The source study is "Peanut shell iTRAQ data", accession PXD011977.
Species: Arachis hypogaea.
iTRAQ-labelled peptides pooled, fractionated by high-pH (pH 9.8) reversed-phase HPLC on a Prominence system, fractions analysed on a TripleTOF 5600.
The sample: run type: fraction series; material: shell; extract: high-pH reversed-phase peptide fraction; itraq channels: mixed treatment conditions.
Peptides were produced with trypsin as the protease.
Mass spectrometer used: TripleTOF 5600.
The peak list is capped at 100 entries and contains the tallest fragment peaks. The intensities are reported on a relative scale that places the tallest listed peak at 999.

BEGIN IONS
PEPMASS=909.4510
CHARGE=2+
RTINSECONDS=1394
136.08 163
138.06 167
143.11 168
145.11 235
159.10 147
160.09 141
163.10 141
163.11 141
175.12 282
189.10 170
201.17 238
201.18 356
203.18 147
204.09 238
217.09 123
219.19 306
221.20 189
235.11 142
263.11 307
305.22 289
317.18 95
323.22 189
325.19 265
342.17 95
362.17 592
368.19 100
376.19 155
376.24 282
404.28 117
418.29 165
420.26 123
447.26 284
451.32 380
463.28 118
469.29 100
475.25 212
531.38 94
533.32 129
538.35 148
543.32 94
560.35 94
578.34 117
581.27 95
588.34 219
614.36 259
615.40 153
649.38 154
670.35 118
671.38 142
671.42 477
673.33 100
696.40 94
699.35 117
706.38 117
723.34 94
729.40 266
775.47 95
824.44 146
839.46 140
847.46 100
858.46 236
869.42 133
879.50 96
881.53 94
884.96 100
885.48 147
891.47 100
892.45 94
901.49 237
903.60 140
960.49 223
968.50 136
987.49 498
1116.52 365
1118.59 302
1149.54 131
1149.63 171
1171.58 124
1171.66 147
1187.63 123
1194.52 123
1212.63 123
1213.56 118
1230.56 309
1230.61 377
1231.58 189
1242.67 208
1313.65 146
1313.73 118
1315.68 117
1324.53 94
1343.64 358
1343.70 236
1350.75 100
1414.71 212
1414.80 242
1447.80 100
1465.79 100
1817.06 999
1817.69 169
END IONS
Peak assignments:
- b3, 362.17
- y5, 987.49
- y1, 451.32
- y6, 1116.52
- y8, 1343.64
- y7, 1230.56
- b2, 263.11
- a4, 447.26
- y3, 729.40
- y4, 858.46
- b5, 588.34
- b4, 475.25
- a2, 235.11
- y7-17, 1213.56
- a5, 560.35
Possible sequences:
* FDVLINEEEDYK(itraq8): almost certain
Calculated mass: 1816.9038 Da
Mass error: -9.0 ppm
Intensity explained: 23%
Cleavages seen: 9 of 11
Measured neutral mass: 1816.887 Da
Order not fixed by the main ion series: F1-D2, D10-Y11